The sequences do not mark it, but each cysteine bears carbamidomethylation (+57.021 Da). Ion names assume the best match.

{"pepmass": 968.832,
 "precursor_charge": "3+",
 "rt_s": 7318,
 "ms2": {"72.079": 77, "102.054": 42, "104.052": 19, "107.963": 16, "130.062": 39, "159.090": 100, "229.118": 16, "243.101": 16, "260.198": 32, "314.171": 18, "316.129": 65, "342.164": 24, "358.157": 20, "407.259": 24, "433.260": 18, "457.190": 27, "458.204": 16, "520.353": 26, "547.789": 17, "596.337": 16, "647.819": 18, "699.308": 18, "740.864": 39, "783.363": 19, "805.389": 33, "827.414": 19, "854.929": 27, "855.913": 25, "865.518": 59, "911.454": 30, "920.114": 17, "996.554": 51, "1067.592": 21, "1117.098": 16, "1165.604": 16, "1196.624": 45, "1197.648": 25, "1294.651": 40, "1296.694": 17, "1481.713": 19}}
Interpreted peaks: 260.20 (y2 +LK) | 407.26 (y3 +F) | 520.35 (y4 +L) | 865.52 (y7 +PTF) | 433.26 (y7^2) | 996.55 (y8 +M) | 1067.59 (y9 +A) | 1196.62 (y10 +E) | 243.10 (b2 +(+27.99)-VD) | 342.16 (b3 +V) | 457.19 (b4 +D) | 699.31 (b6 +EL) | 827.41 (b7 +K) | 547.79 (b10^2 +PVA) | 1165.60 (b11 +A) | 1294.65 (b12 +E) | 647.82 (b12^2) | 740.86 (b13^2 +W) | 805.39 (b14^2 +E) | 854.93 (b15^2 +V) | 314.17 (a3) | 229.12 (EV internal) | 316.13 (EW internal) | 358.16 (DEL internal) | 458.20 (AAEW internal) | 72.08 (Imm-V) | 102.05 (Imm-E) | 104.05 (Imm-M) | 159.09 (Imm-W)
Proposed peptide: (+27.99)-VDVDELKPVAAEWEVEAMPTFLFLK
Certainty: likely
Other possibilities: none in contention
Observed mass: 2903.474 Da

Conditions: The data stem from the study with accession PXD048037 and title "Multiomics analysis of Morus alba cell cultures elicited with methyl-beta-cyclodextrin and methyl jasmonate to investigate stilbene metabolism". The sample was sourced from Morus alba. Experimental condition: material: suspension culture cells; extract: total protein, phenol extraction, tryptic digest; time: 24 h. Digest: trypsin. Measured on 6550 iFunnel Q-TOF LC/MS (CID).